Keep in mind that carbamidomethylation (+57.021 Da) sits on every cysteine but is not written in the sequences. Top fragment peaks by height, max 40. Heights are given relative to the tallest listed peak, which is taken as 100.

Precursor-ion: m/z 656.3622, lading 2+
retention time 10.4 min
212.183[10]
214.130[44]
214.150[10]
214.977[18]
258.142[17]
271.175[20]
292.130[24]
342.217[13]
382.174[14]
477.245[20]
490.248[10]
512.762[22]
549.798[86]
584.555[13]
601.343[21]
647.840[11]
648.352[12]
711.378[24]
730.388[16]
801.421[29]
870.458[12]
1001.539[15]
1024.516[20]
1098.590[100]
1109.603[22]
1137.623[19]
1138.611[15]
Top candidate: GRPK[Lactyl]AENQALR
Reliability: leaning, 75%
Runners-up: something unlisted, doubtful, 25%
Observed mass: 1310.710 Da
Marked peaks:
m/z 214.130: b2
m/z 271.175: y2-NH3
m/z 342.217: y3-NH3
m/z 477.245: b8 2+
m/z 512.762: b9 2+
m/z 549.798: y9 2+
m/z 601.343: y5
m/z 647.840: precursor-NH3 2+
m/z 711.378: b6
m/z 730.388: y6
m/z 801.421: y7
m/z 1001.539: y8
m/z 1024.516: b9
m/z 1098.590: y9

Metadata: The origin of the sample is Homo sapiens. Experimental condition: strain: HepG2; material: cells; health: hepatoblastoma; genotype: SIRT1 knockout; extract: lysine lactylation peptide enrichment (pan anti-Kla). The protein sample was treated with trypsin for digestion. MS instrument: Q Exactive HF | fragmentation: HCD.